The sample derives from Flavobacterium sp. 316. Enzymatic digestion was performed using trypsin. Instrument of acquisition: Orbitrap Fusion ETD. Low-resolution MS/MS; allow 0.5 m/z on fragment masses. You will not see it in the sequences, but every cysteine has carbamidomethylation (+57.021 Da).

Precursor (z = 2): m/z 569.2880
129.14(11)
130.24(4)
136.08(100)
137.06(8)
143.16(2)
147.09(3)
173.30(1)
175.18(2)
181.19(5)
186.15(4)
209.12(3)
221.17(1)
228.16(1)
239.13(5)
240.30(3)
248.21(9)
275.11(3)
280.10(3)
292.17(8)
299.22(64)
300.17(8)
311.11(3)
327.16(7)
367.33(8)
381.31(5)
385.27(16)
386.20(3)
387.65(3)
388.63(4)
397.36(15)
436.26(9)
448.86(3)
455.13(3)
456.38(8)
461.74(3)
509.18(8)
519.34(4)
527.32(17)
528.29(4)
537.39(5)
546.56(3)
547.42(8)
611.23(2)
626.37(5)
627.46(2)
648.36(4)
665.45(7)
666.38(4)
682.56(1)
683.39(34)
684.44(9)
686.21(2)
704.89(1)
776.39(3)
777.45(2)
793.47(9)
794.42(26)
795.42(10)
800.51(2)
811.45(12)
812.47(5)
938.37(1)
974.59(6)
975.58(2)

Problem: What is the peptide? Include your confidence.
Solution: YYQGVAAHTK 0.99

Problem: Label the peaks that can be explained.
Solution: a2 (299.22), y7 (683.39), y8-17 (794.42), y5 (527.32), y3 (385.27), y8-18(2+) (397.36), y8 (811.45), y1-18 (129.14), y8-17 M+1 (795.42), y7 M+1 (684.44), y8-18 (793.47), y2 (248.21), y3-18 (367.33), y4 (456.38), b2 (327.16), y9 (974.59), y8 M+1 (812.47), y6 (626.37), y5 M+1 (528.29), y1 (147.09), y3 M+1 (386.20), b3 (455.13), y9 M+1 (975.58), y6 M+1 (627.46)